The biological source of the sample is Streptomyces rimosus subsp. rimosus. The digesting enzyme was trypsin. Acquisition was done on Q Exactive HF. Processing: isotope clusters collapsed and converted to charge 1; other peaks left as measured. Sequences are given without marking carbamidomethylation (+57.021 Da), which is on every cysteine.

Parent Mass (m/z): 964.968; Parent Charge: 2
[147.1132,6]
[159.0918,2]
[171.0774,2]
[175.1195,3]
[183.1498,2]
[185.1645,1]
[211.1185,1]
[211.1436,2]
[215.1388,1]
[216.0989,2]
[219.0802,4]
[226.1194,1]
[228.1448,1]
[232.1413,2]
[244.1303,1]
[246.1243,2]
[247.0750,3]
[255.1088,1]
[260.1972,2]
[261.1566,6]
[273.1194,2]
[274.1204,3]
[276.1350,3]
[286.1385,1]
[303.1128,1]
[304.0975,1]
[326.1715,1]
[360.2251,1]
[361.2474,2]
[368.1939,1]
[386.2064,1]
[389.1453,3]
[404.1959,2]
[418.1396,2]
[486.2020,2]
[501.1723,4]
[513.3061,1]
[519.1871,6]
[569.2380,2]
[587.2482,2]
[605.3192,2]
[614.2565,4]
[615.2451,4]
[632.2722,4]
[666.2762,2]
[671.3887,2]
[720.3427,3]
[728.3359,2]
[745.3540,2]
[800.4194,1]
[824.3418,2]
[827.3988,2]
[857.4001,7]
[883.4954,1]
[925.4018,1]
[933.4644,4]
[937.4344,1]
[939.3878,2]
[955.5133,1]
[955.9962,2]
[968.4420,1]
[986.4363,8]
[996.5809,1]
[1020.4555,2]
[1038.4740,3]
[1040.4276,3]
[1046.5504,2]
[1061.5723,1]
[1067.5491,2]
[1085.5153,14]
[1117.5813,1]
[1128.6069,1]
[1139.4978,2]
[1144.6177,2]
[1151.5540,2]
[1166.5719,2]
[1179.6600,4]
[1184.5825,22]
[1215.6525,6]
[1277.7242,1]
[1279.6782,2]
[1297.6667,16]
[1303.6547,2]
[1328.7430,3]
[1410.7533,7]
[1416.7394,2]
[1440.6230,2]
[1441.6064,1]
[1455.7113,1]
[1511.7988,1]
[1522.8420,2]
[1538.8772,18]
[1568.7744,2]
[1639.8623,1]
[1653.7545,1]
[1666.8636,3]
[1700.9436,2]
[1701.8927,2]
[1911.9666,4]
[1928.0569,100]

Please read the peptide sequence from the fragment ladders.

Precursor m/z = 964.968, charge = 2+, neutral mass = 1927.921 Da.

The y series is read from the C-terminus and starts from water plus a proton (19.018):
y1 147.1132: +128.0954 = K
y2 260.1972: +113.0840 = L/I
y3 361.2474: +101.0502 = T
y5 605.3192: +244.0718 = a mass that would fit D + E, or M(+15.99) + P
y6 720.3427: +115.0235 = D
y7 857.4001: +137.0574 = H
y8 986.4363: +129.0362 = E
y9 1085.5153: +99.0790 = V
y10 1184.5825: +99.0672 = V
y11 1297.6667: +113.0842 = L/I
y12 1410.7533: +113.0866 = L/I
y13 1511.7988: +101.0455 = T
Interval from the last y ion to the full peptide (MH+): 417.13 = an unresolved gap

Beginning at a proton (1.007), read the b ions from the N-terminus:
b2 247.0750: +246.0677 = a mass that would fit D + M
b3 304.0975: +57.0225 = G
b4 418.1396: +114.0421 = N
b5 519.1871: +101.0475 = T
b6 632.2722: +113.0851 = L/I
b7 745.3540: +113.0818 = L/I

Together the steps give {246.0677}GNTLLVVEHD{244.0718}TLK, with each open stretch written as its mass. Each L may be isoleucine.

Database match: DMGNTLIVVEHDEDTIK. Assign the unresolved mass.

246.0677: DM, 246.067 by calculation
244.0718: ED, 244.070 by calculation
Its calculated mass is 1927.920 Da, and the precursor gives 1927.921.

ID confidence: confident, 99%
Ions assigned:
1184.58  y10
1297.67  y11
1085.52  y9
986.44  y8
857.40  y7
1410.75  y12
519.19  b5
147.11  y1
632.27  b6
615.25  b6-NH3
614.26  b6-H2O
219.08  a2
501.17  b5-H2O
720.34  y6
247.08  b2
361.25  y3
728.34  b7-NH3
273.12  int. GNT
605.32  y5
1166.57  y10-H2O
418.14  b4
260.20  y2
745.35  b7
827.40  b8-NH3
255.11  int. GNT-H2O
968.44  y8-H2O
1511.80  y13
303.11  int. MGN
304.10  b3
386.21  int. GNTL